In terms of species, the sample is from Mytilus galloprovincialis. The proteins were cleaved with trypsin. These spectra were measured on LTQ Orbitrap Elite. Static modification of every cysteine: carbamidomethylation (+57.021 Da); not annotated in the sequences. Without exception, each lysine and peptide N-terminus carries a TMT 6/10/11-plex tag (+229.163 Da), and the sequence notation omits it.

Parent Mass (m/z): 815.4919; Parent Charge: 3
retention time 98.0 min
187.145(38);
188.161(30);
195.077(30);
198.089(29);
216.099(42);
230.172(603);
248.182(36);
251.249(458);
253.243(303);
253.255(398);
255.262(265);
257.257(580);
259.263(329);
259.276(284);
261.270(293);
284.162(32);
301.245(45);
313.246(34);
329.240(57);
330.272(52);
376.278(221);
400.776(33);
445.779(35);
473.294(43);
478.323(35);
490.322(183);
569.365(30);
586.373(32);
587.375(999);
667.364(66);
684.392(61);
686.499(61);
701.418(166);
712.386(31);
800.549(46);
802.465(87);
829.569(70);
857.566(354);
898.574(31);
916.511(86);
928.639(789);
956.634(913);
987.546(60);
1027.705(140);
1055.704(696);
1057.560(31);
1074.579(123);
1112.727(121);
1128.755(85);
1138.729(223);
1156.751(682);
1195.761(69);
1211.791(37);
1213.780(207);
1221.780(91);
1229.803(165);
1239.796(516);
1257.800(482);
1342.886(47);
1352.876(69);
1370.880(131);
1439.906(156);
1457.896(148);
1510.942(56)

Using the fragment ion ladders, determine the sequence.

A precursor at m/z 815.4919 with charge 3+ means a neutral mass of 2443.454 Da.

y ions, from the C-terminus, starting at water plus a proton (19.018):
y1 376.278: +357.260 = K(+229.16)
y2 490.322: +114.044 = N
y3 587.375: +97.053 = P
y4 701.418: +114.043 = N
y5 802.465: +101.047 = T
y6 916.511: +114.046 = N
y7 987.546: +71.035 = A
y8 1074.579: +87.033 = S
Remaining mass between the last y ion and MH+: 1369.88 = a stretch that the mass alone does not identify

b-ion series, N-terminus onward, starting at 1.007 (a proton):
b1 329.240: +328.233 = V with the terminal +229.16
b2 686.499: +357.259 = K(+229.16)
b3 800.549: +114.050 = N
b4 857.566: +57.017 = G
b5 956.634: +99.068 = V
b6 1055.704: +99.070 = V
b7 1156.751: +101.047 = T
b8 1257.800: +101.049 = T
b9 1370.880: +113.080 = L/I

The spectrum is assigned to VKNGVVTTISANTNPNK, calculated mass 2443.437 Da. The steps do not tell L from I, so the letters chosen there are not shown by the ladders.

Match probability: 99%
Ions assigned: 198.09 NT-H2O internal | 216.10 NT internal | 230.17 whole tag | 301.25 a_1 | 329.24 b_1 | 376.28 y_1 | 400.78 b_3(2+) | 473.29 y_2-NH3 | 490.32 y_2 | 569.37 y_3-H2O | 587.38 y_3 | 684.39 y_4-NH3 | 686.50 b_2 | 701.42 y_4 | 800.55 b_3 | 802.47 y_5 | 829.57 a_4 | 857.57 b_4 | 916.51 y_6 | 928.64 a_5 | 956.63 b_5 | 987.55 y_7 | 1027.71 a_6 | 1055.70 b_6 | 1057.56 y_8-NH3 | 1074.58 y_8 | 1128.76 a_7 | 1156.75 b_7 | 1229.80 a_8 | 1239.80 b_8-H2O | 1257.80 b_8 | 1342.89 a_9 | 1352.88 b_9-H2O | 1370.88 b_9 | 1439.91 b_10-H2O | 1510.94 b_11-H2O